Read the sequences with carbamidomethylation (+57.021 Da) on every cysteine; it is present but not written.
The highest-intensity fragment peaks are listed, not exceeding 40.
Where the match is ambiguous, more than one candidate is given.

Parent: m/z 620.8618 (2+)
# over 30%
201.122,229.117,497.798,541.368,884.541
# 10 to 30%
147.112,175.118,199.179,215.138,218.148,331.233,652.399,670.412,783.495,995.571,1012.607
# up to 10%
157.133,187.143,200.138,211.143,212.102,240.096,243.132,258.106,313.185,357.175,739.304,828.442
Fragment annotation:
y_1 +K	147.112
y_2 +A	218.148
y_3 +I	331.233
y_5 +PI	541.368
y_6 +E	670.412
y_7 +L	783.495
y_8 +T	884.541
y_9 +Q	1012.607
b_2 +VE	229.117
b_3 +Q	357.175
y_2-H2O	200.138
y_6-H2O	652.399
y_9-NH3	995.571
y_9-H2O++	497.798
a_2	201.122
int(TL-CO)	187.143
int(PI)	211.143
int(TL)	215.138
int(EQ-H2O)	240.096
int(LE)	243.132
int(EQ)	258.106
Call: VEQTLEPIIAK (confidence 99%)
Mods: none | Monoisotopic mass: 1239.7075 Da | Precursor error: +1.3 ppm | Matched intensity: 87% | Bonds covered: 8 of 10 | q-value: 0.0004 | Neutral mass: 1239.709 Da | Stretches of unproven order: V1-E2, P7-I8

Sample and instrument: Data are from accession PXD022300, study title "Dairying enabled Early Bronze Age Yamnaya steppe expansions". Experimental condition: organism: Homo sapiens; material: dental calculus (ancient). Enzyme: trypsin. MS instrument: Q Exactive HF.